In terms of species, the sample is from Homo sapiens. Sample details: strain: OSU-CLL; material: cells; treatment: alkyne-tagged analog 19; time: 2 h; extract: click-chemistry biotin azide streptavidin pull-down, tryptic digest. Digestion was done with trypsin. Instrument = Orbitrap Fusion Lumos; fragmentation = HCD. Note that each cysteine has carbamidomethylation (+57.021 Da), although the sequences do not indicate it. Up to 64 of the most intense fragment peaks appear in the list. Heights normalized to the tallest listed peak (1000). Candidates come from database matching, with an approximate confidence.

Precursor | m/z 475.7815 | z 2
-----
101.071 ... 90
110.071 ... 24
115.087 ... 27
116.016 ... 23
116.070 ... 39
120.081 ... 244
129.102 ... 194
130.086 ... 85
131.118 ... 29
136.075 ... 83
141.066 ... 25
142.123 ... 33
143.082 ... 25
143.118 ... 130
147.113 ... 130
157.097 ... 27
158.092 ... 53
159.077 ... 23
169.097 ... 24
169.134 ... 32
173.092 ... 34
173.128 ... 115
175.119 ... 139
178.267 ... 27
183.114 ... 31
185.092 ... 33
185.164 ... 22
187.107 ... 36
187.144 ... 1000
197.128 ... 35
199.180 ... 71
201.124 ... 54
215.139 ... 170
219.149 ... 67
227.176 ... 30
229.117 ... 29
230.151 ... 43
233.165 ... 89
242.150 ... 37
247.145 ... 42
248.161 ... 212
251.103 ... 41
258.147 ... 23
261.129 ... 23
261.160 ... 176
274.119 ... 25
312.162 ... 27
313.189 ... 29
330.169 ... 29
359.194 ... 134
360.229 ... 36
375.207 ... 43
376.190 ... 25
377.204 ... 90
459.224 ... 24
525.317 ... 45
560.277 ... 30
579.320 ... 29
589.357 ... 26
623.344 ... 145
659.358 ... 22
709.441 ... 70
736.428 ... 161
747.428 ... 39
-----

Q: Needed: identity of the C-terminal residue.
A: The residue is lysine (K).

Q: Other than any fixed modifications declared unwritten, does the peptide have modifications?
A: No, there is none to report.

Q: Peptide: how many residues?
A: Peptide length = 8 residues.

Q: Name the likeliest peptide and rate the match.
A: {"TIIFVETK": "near certain, 99%"}

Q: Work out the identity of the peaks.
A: 147.113 -> y1; 248.161 -> y2; 377.204 -> y3; 623.344 -> y5; 736.428 -> y6; 215.139 -> b2; 129.102 -> y1-H2O; 130.086 -> y1-NH3; 230.151 -> y2-H2O; 359.194 -> y3-H2O; 197.128 -> b2-H2O; 187.144 -> a2; 199.180 -> int. II-CO; 201.124 -> int. VE-CO; 219.149 -> int. FV-CO; 227.176 -> int. II; 229.117 -> int. VE; 233.165 -> int. IF-CO; 247.145 -> int. FV; 261.160 -> int. IF; 330.169 -> int. VET; 360.229 -> int. IFV; 376.190 -> int. FVE; 120.081 -> imm(F)